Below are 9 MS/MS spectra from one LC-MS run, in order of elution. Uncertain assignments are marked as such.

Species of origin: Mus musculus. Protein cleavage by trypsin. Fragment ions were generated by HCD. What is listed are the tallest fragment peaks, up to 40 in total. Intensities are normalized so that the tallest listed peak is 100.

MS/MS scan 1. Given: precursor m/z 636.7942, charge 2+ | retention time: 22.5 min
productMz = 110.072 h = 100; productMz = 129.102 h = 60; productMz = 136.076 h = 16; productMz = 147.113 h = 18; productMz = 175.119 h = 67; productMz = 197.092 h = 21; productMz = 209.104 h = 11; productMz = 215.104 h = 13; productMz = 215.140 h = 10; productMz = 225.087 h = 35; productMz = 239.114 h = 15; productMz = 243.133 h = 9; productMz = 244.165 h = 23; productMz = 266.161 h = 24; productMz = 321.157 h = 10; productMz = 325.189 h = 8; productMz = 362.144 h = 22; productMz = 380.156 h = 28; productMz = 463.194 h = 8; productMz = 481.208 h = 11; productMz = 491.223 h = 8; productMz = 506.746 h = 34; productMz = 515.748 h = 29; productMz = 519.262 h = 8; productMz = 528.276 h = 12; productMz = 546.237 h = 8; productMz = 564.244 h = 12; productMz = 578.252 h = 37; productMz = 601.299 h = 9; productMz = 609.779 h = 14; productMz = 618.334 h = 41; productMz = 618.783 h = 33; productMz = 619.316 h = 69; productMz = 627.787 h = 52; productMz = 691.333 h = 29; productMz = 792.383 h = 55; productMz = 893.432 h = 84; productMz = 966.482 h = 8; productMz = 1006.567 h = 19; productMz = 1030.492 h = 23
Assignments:
175.119 → y1+ +R
491.223 → y4+ +SND
578.252 → y5+ +S
691.333 → y6+ +I
792.383 → y7+ +T
893.432 → y8+ +T
1030.492 → y9+ +H
515.748 → y9++
380.156 → b3+ +[Acetyl]-EAH
481.208 → b4+ +T
506.746 → y9-H2O++
225.087 → b2-H2O+
362.144 → b3-H2O+
463.194 → b4-H2O+
564.244 → b5-H2O+
215.104 → a2+
627.787 → prec-H2O++
209.104 → internal AH
215.140 → internal TI
239.114 → internal HT
110.072 → Imm-H
Assignment: [Acetyl]-EAHTTISSNDR
Estimated probability: 75%

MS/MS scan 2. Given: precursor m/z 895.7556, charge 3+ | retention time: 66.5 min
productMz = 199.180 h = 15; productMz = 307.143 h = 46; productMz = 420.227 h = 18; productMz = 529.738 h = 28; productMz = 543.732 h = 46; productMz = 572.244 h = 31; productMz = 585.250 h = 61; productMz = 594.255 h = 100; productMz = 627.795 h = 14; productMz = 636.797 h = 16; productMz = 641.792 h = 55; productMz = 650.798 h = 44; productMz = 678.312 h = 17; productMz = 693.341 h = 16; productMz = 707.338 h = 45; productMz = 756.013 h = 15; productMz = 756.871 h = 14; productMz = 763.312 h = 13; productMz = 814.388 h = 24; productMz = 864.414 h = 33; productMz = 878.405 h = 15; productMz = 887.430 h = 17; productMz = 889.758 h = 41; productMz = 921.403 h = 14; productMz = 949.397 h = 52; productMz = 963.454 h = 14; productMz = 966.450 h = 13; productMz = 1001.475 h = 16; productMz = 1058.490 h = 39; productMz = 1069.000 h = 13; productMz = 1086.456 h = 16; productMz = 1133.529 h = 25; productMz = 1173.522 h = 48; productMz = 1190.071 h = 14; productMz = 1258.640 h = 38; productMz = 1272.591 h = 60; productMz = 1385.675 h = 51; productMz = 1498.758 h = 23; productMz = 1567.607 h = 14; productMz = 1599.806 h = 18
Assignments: none made
Assignment: not identified

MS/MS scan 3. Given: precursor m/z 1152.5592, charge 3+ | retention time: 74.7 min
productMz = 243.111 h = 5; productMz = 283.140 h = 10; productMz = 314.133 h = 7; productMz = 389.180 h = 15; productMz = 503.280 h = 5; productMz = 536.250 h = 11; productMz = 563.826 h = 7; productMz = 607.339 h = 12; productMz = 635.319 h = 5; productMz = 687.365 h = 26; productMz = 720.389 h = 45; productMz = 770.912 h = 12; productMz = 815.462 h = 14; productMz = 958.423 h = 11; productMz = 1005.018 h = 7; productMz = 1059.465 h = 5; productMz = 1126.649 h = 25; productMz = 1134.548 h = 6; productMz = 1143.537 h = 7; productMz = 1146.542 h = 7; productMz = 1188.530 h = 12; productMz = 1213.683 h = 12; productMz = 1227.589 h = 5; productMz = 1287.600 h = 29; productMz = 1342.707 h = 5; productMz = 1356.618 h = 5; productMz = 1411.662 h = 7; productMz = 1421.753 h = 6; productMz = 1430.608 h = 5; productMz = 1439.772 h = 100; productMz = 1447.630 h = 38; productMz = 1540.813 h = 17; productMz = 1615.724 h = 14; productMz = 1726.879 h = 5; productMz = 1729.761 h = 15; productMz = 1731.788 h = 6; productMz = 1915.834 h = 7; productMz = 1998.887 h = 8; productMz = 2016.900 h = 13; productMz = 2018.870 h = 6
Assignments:
503.280 → y5+
687.365 → y7+ +PS
815.462 → y8+ +K
1126.649 → y11+ +PTI
563.826 → y11++
1213.683 → y12+ +S
607.339 → y12++
1342.707 → y13+ +E
1439.772 → y14+ +P
720.389 → y14++
1540.813 → y15+ +T
770.912 → y15++
1726.879 → y16+ +W
1005.018 → y19++ +PAN
1227.589 → y23++
389.180 → b3+ +[Acetyl]-AFQ
536.250 → b4+ +F
635.319 → b5+ +V
1188.530 → b10+
1287.600 → b11+ +V
1447.630 → b12+ +C[Carbamidomethyl]
1615.724 → b14+ +PA
1729.761 → b15+ +N
1915.834 → b16+ +W
958.423 → b16++
2016.900 → b17+ +T
1421.753 → y14-H2O+
243.111 → b2-H2O+
1430.608 → b12-NH3+
1998.887 → b17-H2O+
1146.542 → prec-H2O+++
283.140 → internal PAN
314.133 → internal PES
Assignment: [Acetyl]-AFQFVETHGEVC[Carbamidomethyl]PANWTPESPTIKPSPTASK
Estimated probability: 65%

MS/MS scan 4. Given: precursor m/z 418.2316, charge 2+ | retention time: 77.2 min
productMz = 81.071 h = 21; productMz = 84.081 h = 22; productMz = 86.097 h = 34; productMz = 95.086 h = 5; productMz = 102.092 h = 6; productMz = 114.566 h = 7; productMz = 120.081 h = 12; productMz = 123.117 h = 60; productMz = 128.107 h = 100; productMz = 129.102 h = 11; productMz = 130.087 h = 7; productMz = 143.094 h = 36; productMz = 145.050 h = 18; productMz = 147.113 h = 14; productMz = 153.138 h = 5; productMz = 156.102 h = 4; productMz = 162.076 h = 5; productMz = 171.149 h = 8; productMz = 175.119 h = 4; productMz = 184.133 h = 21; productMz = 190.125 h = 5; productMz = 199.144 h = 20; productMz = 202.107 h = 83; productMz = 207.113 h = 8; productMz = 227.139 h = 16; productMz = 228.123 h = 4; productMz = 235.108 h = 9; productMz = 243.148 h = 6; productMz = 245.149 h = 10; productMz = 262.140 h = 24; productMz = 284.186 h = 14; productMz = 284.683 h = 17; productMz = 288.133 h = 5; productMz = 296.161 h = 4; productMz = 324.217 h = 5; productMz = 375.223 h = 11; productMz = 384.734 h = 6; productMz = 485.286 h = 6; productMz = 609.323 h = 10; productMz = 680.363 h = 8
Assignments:
147.113 → y1+ +K
262.140 → y2+ +D
375.223 → y3+ +L
609.323 → y5+ +SF
680.363 → y6+ +A
156.102 → b1+ +[Acetyl]-I
227.139 → b2+ +A
129.102 → y1-H2O+
130.087 → y1-NH3+
296.161 → b3-H2O+
128.107 → a1+
199.144 → a2+
84.081 → Imm-K-NH3
86.097 → Imm-L/I
120.081 → Imm-F
Assignment: [Acetyl]-IASFLDK
Estimated probability: 85%

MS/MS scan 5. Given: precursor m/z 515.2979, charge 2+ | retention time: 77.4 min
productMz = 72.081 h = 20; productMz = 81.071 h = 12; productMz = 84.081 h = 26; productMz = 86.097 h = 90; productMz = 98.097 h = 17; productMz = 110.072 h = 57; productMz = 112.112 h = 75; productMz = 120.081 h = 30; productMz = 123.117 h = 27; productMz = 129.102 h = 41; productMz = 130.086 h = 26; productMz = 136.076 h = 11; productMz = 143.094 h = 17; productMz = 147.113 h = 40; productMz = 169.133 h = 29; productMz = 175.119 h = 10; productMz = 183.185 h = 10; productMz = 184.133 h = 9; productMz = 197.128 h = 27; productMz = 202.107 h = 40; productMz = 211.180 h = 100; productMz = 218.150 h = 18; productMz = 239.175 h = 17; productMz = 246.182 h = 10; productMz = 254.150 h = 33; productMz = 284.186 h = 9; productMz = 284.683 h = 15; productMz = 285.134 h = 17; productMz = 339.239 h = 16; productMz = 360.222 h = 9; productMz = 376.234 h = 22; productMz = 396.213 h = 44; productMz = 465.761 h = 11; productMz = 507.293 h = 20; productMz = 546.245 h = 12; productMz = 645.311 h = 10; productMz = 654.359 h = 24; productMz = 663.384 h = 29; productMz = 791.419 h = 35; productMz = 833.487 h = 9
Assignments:
147.113 → y1+ +K
246.182 → y2+ +V
360.222 → y3+ +N
507.293 → y4+ +F
254.150 → y4++
654.359 → y5+ +F
791.419 → y6+ +H
396.213 → y6++
239.175 → b2+ +[Delta:H(2)C(2)]-VL
376.234 → b3+ +H
129.102 → y1-H2O+
130.086 → y1-NH3+
98.097 → a1+
211.180 → a2+
285.134 → internal HF
546.245 → internal HFFN
72.081 → Imm-V
84.081 → Imm-K-NH3
86.097 → Imm-L/I
110.072 → Imm-H
120.081 → Imm-F
Assignment: [Delta:H(2)C(2)]-VLHFFNVK
Estimated probability: 70%

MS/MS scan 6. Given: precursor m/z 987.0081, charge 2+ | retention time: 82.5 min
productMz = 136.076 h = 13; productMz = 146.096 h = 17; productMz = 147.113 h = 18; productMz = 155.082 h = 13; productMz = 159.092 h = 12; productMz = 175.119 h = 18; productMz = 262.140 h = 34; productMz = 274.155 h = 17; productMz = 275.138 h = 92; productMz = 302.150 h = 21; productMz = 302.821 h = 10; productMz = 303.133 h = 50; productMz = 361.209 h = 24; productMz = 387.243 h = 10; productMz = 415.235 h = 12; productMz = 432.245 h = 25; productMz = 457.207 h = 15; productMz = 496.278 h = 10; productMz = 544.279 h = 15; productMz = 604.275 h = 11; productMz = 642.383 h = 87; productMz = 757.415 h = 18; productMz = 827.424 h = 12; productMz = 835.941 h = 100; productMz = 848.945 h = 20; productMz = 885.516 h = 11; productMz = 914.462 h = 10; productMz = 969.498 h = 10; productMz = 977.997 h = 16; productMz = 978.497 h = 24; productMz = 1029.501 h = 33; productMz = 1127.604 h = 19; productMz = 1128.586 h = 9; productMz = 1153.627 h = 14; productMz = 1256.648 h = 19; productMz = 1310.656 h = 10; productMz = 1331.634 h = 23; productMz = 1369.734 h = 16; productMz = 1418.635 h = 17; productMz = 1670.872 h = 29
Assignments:
147.113 → y1+ +K
262.140 → y2+ +D
361.209 → y3+ +V
432.245 → y4+ +A
642.383 → y6+ +PL
757.415 → y7+ +D
1127.604 → y10+ +NQK
1256.648 → y11+ +E
1369.734 → y12+ +L
1670.872 → y15+ +PGF
835.941 → y15++
303.133 → b2+ +[Delta:H(2)C(2)]-EF
457.207 → b4+ +PG
604.275 → b5+ +F
1331.634 → b11+
827.424 → y15-NH3++
275.138 → a2+
977.997 → prec-H2O++
978.497 → prec-NH3++
155.082 → internal PG
302.150 → internal FPG
415.235 → internal PGFL
496.278 → internal PLAVD
544.279 → internal PGFLE
Assignment: [Delta:H(2)C(2)]-EFPGFLENQKDPLAVDK
Estimated probability: 90%

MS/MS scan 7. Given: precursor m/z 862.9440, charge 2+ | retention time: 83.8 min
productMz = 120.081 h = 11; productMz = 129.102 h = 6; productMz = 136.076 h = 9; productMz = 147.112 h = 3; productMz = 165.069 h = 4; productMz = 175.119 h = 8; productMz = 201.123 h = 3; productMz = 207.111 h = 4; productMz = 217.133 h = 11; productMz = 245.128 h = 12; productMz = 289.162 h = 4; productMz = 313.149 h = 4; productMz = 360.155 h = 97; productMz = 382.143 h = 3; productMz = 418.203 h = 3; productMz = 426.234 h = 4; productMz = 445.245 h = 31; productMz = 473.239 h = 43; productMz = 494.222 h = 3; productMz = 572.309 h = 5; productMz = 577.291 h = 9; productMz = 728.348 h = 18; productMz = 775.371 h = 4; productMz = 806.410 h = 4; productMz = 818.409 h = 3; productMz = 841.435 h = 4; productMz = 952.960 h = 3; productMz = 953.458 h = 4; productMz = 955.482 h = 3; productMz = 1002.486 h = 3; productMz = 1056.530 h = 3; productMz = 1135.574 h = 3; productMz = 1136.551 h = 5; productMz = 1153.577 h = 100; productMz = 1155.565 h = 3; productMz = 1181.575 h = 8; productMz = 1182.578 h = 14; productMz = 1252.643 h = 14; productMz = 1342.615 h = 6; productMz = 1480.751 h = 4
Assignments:
175.119 → y1+ +R
728.348 → y6+
841.435 → y7+ +L
955.482 → y8+ +N
1056.530 → y9+ +T
1153.577 → y10+ +P
577.291 → y10++
1252.643 → y11+ +V
1480.751 → y13+ +DI
245.128 → b2+ +[Delta:H(2)C(2)]-FA
360.155 → b3+ +D
473.239 → b4+ +I
572.309 → b5+ +V
1135.574 → y10-H2O+
1136.551 → y10-NH3+
217.133 → a2+
445.245 → a4+
313.149 → internal PTN
426.234 → internal PTNL
120.081 → Imm-F
Assignment: [Delta:H(2)C(2)]-FADIVPTNLPHMTSR
Estimated probability: 85%

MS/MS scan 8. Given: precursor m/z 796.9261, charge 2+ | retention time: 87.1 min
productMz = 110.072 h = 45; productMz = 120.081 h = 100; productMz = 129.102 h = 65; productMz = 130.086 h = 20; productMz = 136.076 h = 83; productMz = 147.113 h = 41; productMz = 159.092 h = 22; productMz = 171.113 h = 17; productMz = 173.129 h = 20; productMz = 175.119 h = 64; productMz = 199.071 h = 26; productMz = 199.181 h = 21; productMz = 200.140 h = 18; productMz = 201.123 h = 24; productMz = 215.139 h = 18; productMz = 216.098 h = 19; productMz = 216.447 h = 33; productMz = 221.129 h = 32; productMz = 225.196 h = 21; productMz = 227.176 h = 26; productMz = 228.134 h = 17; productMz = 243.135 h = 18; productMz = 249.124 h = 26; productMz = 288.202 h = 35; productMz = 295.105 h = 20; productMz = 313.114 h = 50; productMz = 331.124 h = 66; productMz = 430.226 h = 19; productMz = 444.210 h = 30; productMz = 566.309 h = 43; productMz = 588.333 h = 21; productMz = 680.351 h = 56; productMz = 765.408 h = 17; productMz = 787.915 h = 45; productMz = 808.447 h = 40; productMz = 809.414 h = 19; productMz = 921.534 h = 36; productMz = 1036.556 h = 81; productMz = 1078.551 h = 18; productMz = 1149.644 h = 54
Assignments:
175.119 → y1+ +R
566.309 → y4+ +PFF
680.351 → y5+ +N
808.447 → y6+ +K
921.534 → y7+ +L
1036.556 → y8+ +D
1149.644 → y9+ +L
331.124 → b3+ +[Acetyl]-SSN
444.210 → b4+ +L
199.071 → b2-H2O+
313.114 → b3-H2O+
787.915 → prec-H2O++
199.181 → internal LL-CO
200.140 → internal NL-CO
227.176 → internal LL
228.134 → internal NL
120.081 → Imm-F
Assignment: [Acetyl]-SSNLLDLKNPFFR
Estimated probability: 85%

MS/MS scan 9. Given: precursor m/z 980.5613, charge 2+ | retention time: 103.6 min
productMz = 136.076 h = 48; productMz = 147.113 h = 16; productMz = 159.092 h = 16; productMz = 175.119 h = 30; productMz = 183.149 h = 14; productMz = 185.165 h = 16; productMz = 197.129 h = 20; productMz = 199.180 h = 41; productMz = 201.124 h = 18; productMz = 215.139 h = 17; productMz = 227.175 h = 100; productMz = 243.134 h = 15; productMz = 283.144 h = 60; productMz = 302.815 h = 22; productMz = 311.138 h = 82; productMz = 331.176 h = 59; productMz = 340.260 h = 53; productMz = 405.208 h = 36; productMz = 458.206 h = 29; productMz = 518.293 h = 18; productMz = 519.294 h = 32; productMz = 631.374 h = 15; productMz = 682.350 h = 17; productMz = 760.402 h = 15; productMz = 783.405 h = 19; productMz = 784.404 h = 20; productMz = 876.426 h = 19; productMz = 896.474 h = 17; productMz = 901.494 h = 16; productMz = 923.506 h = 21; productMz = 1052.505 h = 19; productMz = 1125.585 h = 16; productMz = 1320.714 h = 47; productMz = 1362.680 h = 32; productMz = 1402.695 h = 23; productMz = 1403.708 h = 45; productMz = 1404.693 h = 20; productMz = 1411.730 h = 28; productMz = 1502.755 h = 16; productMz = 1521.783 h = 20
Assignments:
147.113 → y1+ +K
519.294 → y4+ +VAW[Oxidation]
682.350 → y5+ +Y
783.405 → y6+ +T
896.474 → y7+ +L
1320.714 → y11+
1521.783 → y13+ +SN
227.175 → b2+ +LL
340.260 → b3+ +I
331.176 → y2-H2O+
199.180 → a2+
136.076 → Imm-Y
159.092 → Imm-W
Assignment: LLIVSNPVDILTYVAW[Oxidation]K
Estimated probability: 75%